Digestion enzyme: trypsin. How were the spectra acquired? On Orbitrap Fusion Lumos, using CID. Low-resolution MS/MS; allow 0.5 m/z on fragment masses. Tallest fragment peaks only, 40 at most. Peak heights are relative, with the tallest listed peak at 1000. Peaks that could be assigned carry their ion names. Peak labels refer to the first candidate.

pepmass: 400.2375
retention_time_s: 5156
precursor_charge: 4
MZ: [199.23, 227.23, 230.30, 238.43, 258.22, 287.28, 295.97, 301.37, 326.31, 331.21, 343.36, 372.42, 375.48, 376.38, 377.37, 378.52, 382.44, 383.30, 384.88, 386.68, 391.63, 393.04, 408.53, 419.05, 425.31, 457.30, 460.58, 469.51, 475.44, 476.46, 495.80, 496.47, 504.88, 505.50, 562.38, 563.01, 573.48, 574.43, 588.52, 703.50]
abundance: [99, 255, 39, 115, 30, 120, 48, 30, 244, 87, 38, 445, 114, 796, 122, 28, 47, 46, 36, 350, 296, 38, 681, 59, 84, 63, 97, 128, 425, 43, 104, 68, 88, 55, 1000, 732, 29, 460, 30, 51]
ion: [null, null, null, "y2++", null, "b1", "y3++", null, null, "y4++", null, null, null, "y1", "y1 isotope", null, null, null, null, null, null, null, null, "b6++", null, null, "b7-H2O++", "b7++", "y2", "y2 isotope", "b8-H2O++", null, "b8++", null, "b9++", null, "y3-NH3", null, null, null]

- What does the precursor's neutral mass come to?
  1596.921 Da, the result of (m/z minus 1.00728) times 4.

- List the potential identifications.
  [TMT6plex]-GHLDALTADVK[TMT6plex]
Chance of being right: 99%

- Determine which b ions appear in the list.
  b1, b6, b7, b8 and b9.